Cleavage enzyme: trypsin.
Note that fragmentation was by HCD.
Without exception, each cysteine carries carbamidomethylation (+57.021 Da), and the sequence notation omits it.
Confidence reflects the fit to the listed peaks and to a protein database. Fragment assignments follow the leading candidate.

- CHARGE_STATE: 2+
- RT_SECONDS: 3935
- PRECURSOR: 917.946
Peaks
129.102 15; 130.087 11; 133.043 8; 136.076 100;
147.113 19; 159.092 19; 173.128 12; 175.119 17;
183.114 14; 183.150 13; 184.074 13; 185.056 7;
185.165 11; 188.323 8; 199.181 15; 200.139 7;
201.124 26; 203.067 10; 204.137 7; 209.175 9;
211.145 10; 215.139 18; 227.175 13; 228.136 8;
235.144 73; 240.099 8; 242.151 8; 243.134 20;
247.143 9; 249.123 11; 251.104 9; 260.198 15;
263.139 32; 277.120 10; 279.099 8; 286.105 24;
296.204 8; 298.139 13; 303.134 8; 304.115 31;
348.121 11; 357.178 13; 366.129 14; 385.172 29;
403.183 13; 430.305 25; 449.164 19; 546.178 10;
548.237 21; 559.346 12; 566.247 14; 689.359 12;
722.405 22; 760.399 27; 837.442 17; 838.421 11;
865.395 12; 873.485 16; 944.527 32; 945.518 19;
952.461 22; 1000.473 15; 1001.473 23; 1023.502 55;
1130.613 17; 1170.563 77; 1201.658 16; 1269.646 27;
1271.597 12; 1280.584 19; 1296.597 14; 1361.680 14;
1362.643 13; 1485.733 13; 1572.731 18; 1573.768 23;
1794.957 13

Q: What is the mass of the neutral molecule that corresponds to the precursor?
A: 1833.877 Da, which is the difference m/z − 1.00728 multiplied by 2.

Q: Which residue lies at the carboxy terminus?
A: Lysine, symbol K.

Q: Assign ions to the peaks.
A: 129.102 -> y1-H2O; 130.087 -> y1-NH3; 136.076 -> immonium Y; 147.113 -> y1; 173.128 -> internal-TV-CO; 183.114 -> internal-TV-H2O; 185.056 -> internal-SD-H2O; 199.181 -> internal-LL-CO; 201.124 -> internal-TV; 203.067 -> internal-SD; 227.175 -> internal-LL; 235.144 -> a2; 247.143 -> internal-VF; 251.104 -> internal-YS; 260.198 -> y2; 263.139 -> b2; 279.099 -> internal-DY; 286.105 -> internal-SDT-H2O; 304.115 -> internal-SDT; 348.121 -> internal-YSD-H2O; 366.129 -> internal-YSD; 403.183 -> internal-SDTV; 430.305 -> y4; 449.164 -> internal-FADD; 548.237 -> b5-H2O; 559.346 -> y5; 566.247 -> b5; 722.405 -> y6; 837.442 -> y7; 865.395 -> b8-H2O; 952.461 -> y8; 1023.502 -> y9; 1170.563 -> y10; 1269.646 -> y11; 1485.733 -> y13; 1572.731 -> y14

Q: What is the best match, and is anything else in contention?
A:
- VYSDTVFADDYEGLLK (prob. 99%)

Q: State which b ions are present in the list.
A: b2 and b5.

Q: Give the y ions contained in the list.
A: y1, y2, y4, y5, y6, y7, y8, y9, y10, y11, y13 and y14.

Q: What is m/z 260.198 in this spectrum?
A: For m/z 260.198, the assignment is y2: the last 2 residues (LK), charge 1+.

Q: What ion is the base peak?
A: Ion immonium Y is the peak at m/z 136.076: the immonium ion of tyrosine.